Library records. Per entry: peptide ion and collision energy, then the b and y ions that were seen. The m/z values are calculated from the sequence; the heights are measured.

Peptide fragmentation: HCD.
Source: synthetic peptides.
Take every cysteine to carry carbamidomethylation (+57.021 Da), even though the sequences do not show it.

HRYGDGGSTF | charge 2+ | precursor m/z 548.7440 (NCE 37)
166.086 758 y1
267.134 346 y2
294.167 268 b2
315.143 455 b5^2+
343.654 83 b6^2+
372.165 290 b7^2+
415.681 235 b8^2+
466.204 41 b9^2+
514.252 93 b4
629.279 999 b5
686.300 141 b6
743.322 397 b7
830.354 226 b8
931.402 63 b9
959.422 99 y9

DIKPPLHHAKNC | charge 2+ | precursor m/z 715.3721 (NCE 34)
179.048 153 y1
229.118 48 b2
293.091 215 y2
357.213 20 b3
383.674 18 y6^2+
421.186 148 y3
454.266 81 b4
488.743 120 y8^2+
492.223 127 y4
505.283 7 b9^2+
537.269 623 y9^2+
569.330 12 b10^2+
601.317 135 y10^2+
626.352 22 b11^2+
629.282 261 y5
657.859 17 y11^2+
664.403 14 b6
766.341 152 y6
801.462 39 b7
879.425 55 y7
938.521 23 b8
976.478 239 y8
1009.558 21 b9
1073.531 999 y9
1137.653 19 b10
1201.626 27 y10

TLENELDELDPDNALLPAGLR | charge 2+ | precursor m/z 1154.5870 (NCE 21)
175.119 36 y1
215.139 5 b2
288.203 10 y2
344.182 8 b3
345.224 51 y3
416.262 13 y4
458.225 14 b4
513.314 999 y5
587.267 44 b5
626.398 183 y6
700.351 47 b6
739.482 57 y7
810.520 26 y8
815.378 54 b7
924.562 20 y9
944.421 74 b8
983.000 17 y18^2+
1047.521 21 y19^2+
1057.505 120 b9
1136.642 373 y11
1172.532 230 b10
1251.669 213 y12
1364.753 74 y13
1384.611 13 b12
1493.796 37 y14
1569.692 23 b14
1608.823 59 y15
1682.776 65 b15
1721.907 23 y16
1795.860 199 b16
1850.949 6 y17
1963.949 9 b18
1964.992 8 y18

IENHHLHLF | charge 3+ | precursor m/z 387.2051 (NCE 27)
166.086 999 y1
243.134 97 b2
279.170 343 y2
402.219 236 y6^2+
416.229 202 y3
441.222 612 b7^2+
459.241 320 y7^2+
523.762 731 y8^2+
631.295 223 b5
666.372 206 y5
744.379 158 b6

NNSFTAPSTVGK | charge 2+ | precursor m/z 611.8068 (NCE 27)
204.134 225 y2
229.093 986 b2
294.671 8 y6^2+
303.203 83 y3
316.125 322 b3
330.190 2 y7^2+
380.714 6 y8^2+
404.250 50 y4
454.248 14 y9^2+
463.194 29 b4
491.282 36 y5
497.764 4 y10^2+
554.785 14 y11^2+
564.241 36 b5
588.335 999 y6
635.278 26 b6
659.372 489 y7
760.420 873 y8
907.488 512 y9
920.411 3 b9
994.520 499 y10
1019.479 6 b10
1108.563 8 y11

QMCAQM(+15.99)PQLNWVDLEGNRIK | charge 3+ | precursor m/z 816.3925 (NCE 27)
147.113 98 y1
260.106 108 b2
415.248 85 y7^2+
587.362 133 y5
672.357 50 y11^2+
716.405 85 y6
728.899 48 y12^2+
829.489 95 y7
841.455 999 y14^2+
914.972 245 y15^2+
944.516 202 y8
979.002 56 y16^2+
1014.520 72 y17^2+
1043.584 123 y9
1094.536 207 y18^2+
1229.664 122 y10
1343.707 106 y11
1681.902 61 y14

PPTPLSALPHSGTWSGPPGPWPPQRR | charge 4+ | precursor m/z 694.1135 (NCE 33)
175.119 212 y1
195.113 94 b2
296.160 261 b3
327.196 69 y5^2+
468.762 41 y7^2+
497.272 53 y8^2+
506.285 268 b10^2+
545.799 39 y9^2+
549.801 105 b11^2+
556.331 25 y4
578.311 58 b12^2+
593.329 52 b6
594.325 143 y10^2+
622.836 203 y11^2+
628.835 74 b13^2+
633.984 144 y17^3+
653.384 78 y5
664.366 247 b7
666.334 651 y18^3+
666.352 651 y12^2+
704.029 39 y19^3+
756.719 132 y21^3+
759.392 356 y13^2+
765.391 43 b15^2+
777.451 598 b8
793.902 58 b16^2+
794.414 110 y22^3+
809.916 144 y14^2+
826.764 233 y23^3+
838.426 545 y15^2+
860.447 73 y24^3+
881.942 999 y16^2+
919.465 78 b19^2+
950.472 248 y17^2+
998.998 633 y18^2+
1055.540 72 y19^2+
1091.059 48 y20^2+
1134.575 158 y21^2+
1191.117 45 y22^2+
1239.643 76 y23^2+

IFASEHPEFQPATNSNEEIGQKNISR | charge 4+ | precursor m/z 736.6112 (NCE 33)
175.119 159 y1
261.160 559 b2
262.151 264 y2
309.190 27 y5^2+
332.197 75 b3
373.219 10 y6^2+
375.235 149 y3
401.730 104 y7^2+
419.229 9 b4
456.217 13 b8^2+
458.272 155 y8^2+
489.278 405 y4
522.793 67 y9^2+
529.751 10 b9^2+
548.271 25 b5
586.631 114 y16^3+
587.315 109 y10^2+
593.780 40 b10^2+
617.373 253 y5
642.306 23 b11^2+
644.336 91 y11^2+
685.330 187 b6
687.852 200 y12^2+
744.874 192 y13^2+
753.705 8 y20^3+
782.383 16 b7
795.398 388 y14^2+
802.453 999 y7
830.916 157 y15^2+
842.405 9 y22^3+
871.416 203 y23^3+
879.442 628 y16^2+
895.095 83 y24^3+
911.426 76 b8
915.537 398 y8
944.118 50 y25^3+
1017.006 15 y18^2+
1044.580 251 y9
1058.494 143 b9
1081.527 12 y19^2+
1130.054 127 y20^2+
1173.622 134 y10
1186.553 181 b10
1287.665 109 y11
1354.643 10 b12
1374.697 100 y12
1488.740 62 y13
1589.788 47 y14
1660.825 18 y15
1757.878 51 y16

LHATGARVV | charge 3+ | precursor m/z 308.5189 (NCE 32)
118.086 189 y1
217.155 56 y2
251.150 999 b2
322.187 303 b3
354.201 74 b7^2+
373.256 532 y3
444.293 383 y4
480.257 50 b5
501.314 539 y5
602.362 32 y6

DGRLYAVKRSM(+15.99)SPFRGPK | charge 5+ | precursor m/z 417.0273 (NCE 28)
147.113 163 y1
244.166 62 y2
301.187 33 y3
303.156 38 b5^2+
329.157 275 b3
338.674 34 b6^2+
351.208 64 y6^2+
388.208 60 b7^2+
393.541 52 y10^3+
394.724 62 y7^2+
436.240 605 y11^3+
442.241 413 b4
469.263 771 y12^3+
492.942 999 y13^3+
547.296 159 y14^3+
589.809 127 y10^2+
605.304 237 b5
613.321 79 b16^3+
653.856 170 y11^2+
676.341 226 b6
701.409 93 y6

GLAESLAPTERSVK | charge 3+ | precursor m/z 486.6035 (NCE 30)
147.113 90 y1
171.113 484 b2
242.150 172 b3
246.181 7 y2
360.206 8 y6^2+
371.193 24 b4
408.732 493 y7^2+
444.251 385 y8^2+
489.314 38 y4
500.793 96 y9^2+
544.309 536 y10^2+
606.815 48 b12^2+
608.830 298 y11^2+
618.357 27 y5
642.346 10 b7
644.349 806 y12^2+
719.405 64 y6
816.457 999 y7
887.495 342 y8
1000.579 45 y9
1087.611 84 y10

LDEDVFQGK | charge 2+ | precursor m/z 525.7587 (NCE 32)
147.113 325 y1
204.134 372 y2
229.118 999 b2
240.134 80 y4^2+
332.193 307 y3
358.161 127 b3
473.188 176 b4
479.261 681 y4
572.256 51 b5
578.330 362 y5
693.357 523 y6
822.399 960 y7
937.426 969 y8

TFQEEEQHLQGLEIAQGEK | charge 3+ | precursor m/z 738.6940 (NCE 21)
147.113 36 y1
249.123 535 b2
333.177 48 y3
377.182 158 b3
387.703 6 y7^2+
444.245 37 y8^2+
461.235 25 y4
472.756 6 y9^2+
506.225 96 b4
515.217 25 b8^2+
532.273 84 y5
536.785 29 y10^2+
571.759 30 b9^2+
593.327 26 y11^2+
635.267 42 b5
635.789 158 b10^2+
645.357 91 y6
661.857 88 y12^2+
664.299 66 b11^2+
720.841 77 b12^2+
725.886 90 y13^2+
764.310 22 b6
774.399 124 y7
785.363 78 b13^2+
790.407 154 y14^2+
841.905 31 b14^2+
854.929 305 y15^2+
877.423 23 b15^2+
887.483 28 y8
892.368 14 b7
919.450 684 y16^2+
941.453 17 b16^2+
944.505 166 y9
983.479 999 y17^2+
1029.427 13 b8
1034.484 22 b18^2+
1057.013 26 y18^2+
1072.563 46 y10
1142.511 15 b9
1185.647 10 y11
1270.570 7 b10
1327.591 5 b11

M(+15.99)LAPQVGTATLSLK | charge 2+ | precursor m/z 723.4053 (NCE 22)
147.113 10 y1
260.197 18 y2
261.127 399 b2
332.164 529 b3
347.229 31 y3
460.313 7 y4
557.275 22 b5
557.827 266 y11^2+
561.361 17 y5
593.346 144 y12^2+
632.398 7 y6
656.344 61 b6
713.365 9 b7
733.445 6 y7
790.467 135 y8
814.413 8 b8
885.450 6 b9
889.535 43 y9
986.498 8 b10
1017.594 15 y10
1099.582 6 b11
1114.647 999 y11
1185.684 114 y12
1299.698 6 b13